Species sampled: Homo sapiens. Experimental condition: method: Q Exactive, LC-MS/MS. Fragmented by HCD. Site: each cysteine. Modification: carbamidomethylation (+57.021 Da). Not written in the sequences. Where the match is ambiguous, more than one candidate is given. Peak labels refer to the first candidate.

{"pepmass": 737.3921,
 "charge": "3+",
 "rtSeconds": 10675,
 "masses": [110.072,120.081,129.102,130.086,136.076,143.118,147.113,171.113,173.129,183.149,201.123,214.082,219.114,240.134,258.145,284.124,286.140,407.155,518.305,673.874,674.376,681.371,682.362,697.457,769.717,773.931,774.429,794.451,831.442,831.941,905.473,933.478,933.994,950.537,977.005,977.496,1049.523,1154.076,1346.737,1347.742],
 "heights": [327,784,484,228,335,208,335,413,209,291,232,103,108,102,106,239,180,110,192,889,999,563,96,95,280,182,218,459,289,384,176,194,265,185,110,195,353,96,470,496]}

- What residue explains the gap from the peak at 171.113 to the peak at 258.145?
  The observed gap, 87.032, agrees with the residue mass of serine (S), 87.032.

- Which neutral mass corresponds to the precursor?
  The m/z less the proton mass (1.00728), all multiplied by 3, is 2209.154 Da.

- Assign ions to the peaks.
  147.113 y1+ | 518.305 y4+ | 681.371 y5+ | 794.451 y6+ | 950.537 y8+ | 1346.737 y12+ | 673.874 y12++ | 773.931 y14++ | 831.442 y15++ | 933.478 y17++ | 977.005 y18++ | 171.113 b2+ | 258.145 b3+ | 129.102 y1-H2O+ | 130.086 y1-NH3+ | 240.134 b3-H2O+ | 143.118 a2+ | 173.129 internal SI-CO | 201.123 internal SI | 284.124 internal PAD | 286.140 internal DLG | 407.155 internal SGFD | 120.081 imm F | 136.076 imm Y | 674.376 y12++ isotope | 774.429 y14++ isotope | 831.941 y15++ isotope | 1347.742 y12+ isotope

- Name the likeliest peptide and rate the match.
  IGSSGFDSIPADLGVIYTRNK
Chance of being right: 99%

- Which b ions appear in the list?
  b2 and b3.

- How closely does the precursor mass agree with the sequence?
  Calculation gives m/z 737.3866, hence an error of +7.5 ppm.

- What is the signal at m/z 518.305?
  m/z 518.305 is assigned as y4+, that is, the last 4 residues (TRNK), charge 1+.

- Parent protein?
  Saccharopine dehydrogenase-like oxidoreductase (SCCPDH, Q8NBX0), residues 149 to 169.